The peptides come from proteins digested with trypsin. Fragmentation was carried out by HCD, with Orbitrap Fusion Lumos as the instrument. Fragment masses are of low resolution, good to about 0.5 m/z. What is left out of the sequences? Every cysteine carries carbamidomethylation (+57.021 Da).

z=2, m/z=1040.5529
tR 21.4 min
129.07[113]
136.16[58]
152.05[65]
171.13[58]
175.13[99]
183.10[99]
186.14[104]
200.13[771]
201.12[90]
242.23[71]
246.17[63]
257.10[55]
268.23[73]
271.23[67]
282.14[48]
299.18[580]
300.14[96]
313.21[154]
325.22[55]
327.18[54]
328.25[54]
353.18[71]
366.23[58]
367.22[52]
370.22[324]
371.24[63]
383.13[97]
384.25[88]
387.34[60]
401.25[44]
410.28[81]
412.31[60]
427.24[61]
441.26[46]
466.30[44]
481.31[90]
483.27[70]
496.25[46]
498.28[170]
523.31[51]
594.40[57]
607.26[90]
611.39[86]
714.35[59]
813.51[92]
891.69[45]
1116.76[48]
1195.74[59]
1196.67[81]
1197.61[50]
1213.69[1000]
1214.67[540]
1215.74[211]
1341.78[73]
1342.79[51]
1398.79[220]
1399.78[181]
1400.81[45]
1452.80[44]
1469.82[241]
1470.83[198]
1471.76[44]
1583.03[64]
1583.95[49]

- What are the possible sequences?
  AQVAQIAGKPSSEVSMIHAR
Estimated confidence: 99%

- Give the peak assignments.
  {"y1": 175.13, "b2-NH3": 183.10, "b2": 200.13, "y2": 246.17, "a3": 271.23, "b3-NH3": 282.14, "b3": 299.18, "b4-NH3": 353.18, "y3-NH3": 366.23, "b4": 370.22, "b4 13C": 371.24, "y3": 383.13, "b5-NH3": 481.31, "y4": 496.25, "b5": 498.28, "b6-NH3": 594.40, "y11++": 607.26, "b6": 611.39, "y6": 714.35, "y7": 813.51, "y17++": 891.69, "y11-H2O": 1195.74, "y11-NH3": 1196.67, "y11-NH3 13C": 1197.61, "y11": 1213.69, "y11 13C": 1214.67, "y12": 1341.78, "y12 13C": 1342.79, "y13": 1398.79, "y13 13C": 1399.78, "y14-NH3": 1452.80, "y14": 1469.82, "y14 13C": 1470.83}

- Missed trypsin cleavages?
  No, none.

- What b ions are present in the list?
  b2, b3, b4, b5 and b6.

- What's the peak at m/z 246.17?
  m/z 246.17, ion y2, the last 2 residues (AR), charge 1+.

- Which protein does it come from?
  Osmotically-inducible putative lipoprotein OsmE (osmE, P0ADB2), residues 46 to 65.